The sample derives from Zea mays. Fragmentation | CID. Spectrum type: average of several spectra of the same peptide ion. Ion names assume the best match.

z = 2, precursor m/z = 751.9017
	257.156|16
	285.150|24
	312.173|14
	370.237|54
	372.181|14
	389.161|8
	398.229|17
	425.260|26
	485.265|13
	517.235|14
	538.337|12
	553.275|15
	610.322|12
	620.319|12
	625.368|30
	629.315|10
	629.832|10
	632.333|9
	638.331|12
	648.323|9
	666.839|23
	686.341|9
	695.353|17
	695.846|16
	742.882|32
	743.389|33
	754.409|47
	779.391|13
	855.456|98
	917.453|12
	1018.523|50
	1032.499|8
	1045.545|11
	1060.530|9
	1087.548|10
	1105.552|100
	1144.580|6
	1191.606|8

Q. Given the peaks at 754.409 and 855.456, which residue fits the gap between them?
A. A residue mass of 101.048, that of threonine (T), matches the observed gap of 101.047.

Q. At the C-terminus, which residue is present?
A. R (arginine).

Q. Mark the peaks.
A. {"y_2 +HR": 312.173, "y_3 +L": 425.260, "y_4 +L": 538.337, "y_5 +S": 625.368, "y_6 +E": 754.409, "y_7 +T": 855.456, "y_8 +Y": 1018.523, "y_9 +S": 1105.552, "y_9²⁺": 553.275, "y_11²⁺ +GI": 638.331, "y_12²⁺ +G": 666.839, "y_13²⁺ +G": 695.353, "b_4": 285.150, "b_5 +I": 398.229, "b_6 +S": 485.265, "b_7 +Y": 648.323, "b_12": 1191.606, "y_9-H2O": 1087.548, "y_11-H2O²⁺": 629.315, "y_13-H2O²⁺": 686.341, "b_11-H2O": 1060.530, "a_4": 257.156, "a_5": 370.237, "prec-H2O²⁺": 742.882, "prec-NH3²⁺": 743.389, "y_13²⁺ 13C": 695.846}

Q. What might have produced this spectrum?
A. LGGGISYTESLLHR
Match confidence: high